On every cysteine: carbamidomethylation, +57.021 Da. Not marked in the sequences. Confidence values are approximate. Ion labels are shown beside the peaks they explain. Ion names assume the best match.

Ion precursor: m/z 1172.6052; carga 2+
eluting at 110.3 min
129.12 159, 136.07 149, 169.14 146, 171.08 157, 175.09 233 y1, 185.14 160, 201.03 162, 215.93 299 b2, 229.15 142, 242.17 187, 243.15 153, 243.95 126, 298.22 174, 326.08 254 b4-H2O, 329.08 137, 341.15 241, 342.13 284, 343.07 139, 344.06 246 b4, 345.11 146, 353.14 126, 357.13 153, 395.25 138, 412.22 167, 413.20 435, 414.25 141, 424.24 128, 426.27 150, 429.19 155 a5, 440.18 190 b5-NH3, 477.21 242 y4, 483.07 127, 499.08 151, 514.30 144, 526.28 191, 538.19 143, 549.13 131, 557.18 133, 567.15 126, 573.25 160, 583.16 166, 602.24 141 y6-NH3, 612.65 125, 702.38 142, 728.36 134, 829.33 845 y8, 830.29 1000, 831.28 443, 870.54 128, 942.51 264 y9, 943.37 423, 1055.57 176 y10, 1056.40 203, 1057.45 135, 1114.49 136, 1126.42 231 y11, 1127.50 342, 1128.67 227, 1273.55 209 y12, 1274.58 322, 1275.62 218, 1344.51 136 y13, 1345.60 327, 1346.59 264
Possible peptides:
1. NTAGLDEDALAFALLPLAAACAR (confidence 90%)
Modifications: only the fixed ones
Elemental formula: C102H166N28O33S
Monoisotopic mass: 2343.1893 Da
Precursor error: +2.8 ppm
Intensity explained: 26%
Cleavages seen: 10 of 22
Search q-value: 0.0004
Order taken from the database: N1-T2, A3-G4, L5-L10, P16-A19, A20-A22

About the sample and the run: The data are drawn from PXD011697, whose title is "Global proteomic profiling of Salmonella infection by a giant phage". Biological source: Salmonella phage SPN3US. Sample details: material: cells; medium: M9CA medium with glucose. Digestion protease: trypsin. Acquisition instrument: Orbitrap Fusion Lumos. Expect fragment mass errors of up to 0.5 m/z.